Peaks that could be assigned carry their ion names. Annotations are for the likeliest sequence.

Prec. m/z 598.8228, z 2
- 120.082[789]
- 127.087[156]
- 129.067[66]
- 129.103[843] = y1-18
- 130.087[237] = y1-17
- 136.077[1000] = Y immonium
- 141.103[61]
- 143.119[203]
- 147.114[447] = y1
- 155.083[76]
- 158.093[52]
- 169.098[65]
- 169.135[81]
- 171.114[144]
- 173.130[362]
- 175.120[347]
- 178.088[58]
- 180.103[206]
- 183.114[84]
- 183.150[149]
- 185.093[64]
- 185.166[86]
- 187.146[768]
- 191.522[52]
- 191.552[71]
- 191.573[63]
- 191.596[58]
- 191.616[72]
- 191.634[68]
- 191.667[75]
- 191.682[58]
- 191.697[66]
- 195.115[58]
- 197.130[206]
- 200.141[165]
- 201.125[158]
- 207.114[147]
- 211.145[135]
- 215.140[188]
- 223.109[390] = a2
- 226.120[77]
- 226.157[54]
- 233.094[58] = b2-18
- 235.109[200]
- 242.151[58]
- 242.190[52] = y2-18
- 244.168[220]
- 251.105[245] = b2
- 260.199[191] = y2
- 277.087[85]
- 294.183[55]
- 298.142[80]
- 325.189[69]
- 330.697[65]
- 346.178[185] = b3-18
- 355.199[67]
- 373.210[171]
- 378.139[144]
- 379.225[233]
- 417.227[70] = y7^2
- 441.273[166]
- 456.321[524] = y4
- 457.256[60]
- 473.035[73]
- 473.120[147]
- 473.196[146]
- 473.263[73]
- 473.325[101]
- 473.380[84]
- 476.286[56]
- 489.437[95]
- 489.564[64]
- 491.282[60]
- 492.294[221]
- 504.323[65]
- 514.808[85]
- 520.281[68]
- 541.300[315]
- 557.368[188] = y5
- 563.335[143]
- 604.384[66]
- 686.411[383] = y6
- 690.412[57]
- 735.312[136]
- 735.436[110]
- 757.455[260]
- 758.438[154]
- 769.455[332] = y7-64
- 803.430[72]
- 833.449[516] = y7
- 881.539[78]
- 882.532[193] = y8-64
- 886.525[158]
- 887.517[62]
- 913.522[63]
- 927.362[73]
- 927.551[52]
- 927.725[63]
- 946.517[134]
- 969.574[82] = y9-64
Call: YSIM[Oxidation]ETPVLK (99%)
Mods: oxidation on M4 | Elemental formula: C54H89N11O17S | Explained intensity: 36% | Bond coverage: 7 of 9 | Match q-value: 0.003 | Neutral mass: 1195.631 Da | Specificity: one end was not made by the enzyme

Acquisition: The sample derives from Homo sapiens. Sample details: strain: HEK293T; material: cells; treatment: untreated; extract: tandem affinity purification (streptavidin and S-protein beads). Protease: trypsin. Precursors were fragmented using HCD; instrument: Q Exactive.